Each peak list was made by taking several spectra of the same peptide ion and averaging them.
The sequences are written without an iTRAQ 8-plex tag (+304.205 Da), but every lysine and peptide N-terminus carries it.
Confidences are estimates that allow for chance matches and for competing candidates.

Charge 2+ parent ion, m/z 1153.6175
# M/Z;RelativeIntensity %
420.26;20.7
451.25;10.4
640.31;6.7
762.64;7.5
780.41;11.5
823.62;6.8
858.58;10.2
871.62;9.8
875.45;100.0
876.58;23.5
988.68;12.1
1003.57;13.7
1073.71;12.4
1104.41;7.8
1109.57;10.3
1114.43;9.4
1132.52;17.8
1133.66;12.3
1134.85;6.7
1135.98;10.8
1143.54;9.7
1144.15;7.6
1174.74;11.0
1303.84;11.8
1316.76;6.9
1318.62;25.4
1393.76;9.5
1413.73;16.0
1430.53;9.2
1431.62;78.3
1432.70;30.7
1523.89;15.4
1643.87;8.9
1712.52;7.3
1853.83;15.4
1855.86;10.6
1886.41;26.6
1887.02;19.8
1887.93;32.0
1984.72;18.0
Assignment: N(+0.98)SSYFVEWIPNNVK
Confidence: 99%
PTMs: deamidation on N1
Chemical formula: C93[13C]14H160N24[15N]2O30
Matched intensity: 64%
Bonds covered: 6 of 13
Peak annotations: 451.25 = y1 | 875.45 = y5 | 988.68 = y6 | 1174.74 = y7 | 1303.84 = y8 | 1887.02 = y13 | 420.26 = b1 | 1003.57 = b6 | 1132.52 = b7 | 1318.62 = b8 | 1431.62 = b9 | 1855.86 = b13 | 858.58 = y5-NH3 | 1114.43 = b7-H2O | 1413.73 = b9-H2O | 1104.41 = a7 | 876.58 = y5 isotope | 1133.66 = b7 isotope | 1432.70 = b9 isotope

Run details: The sample was obtained from Arabidopsis thaliana. The fragments were produced by CID. MS2 resolution: low (0.5 m/z tolerance).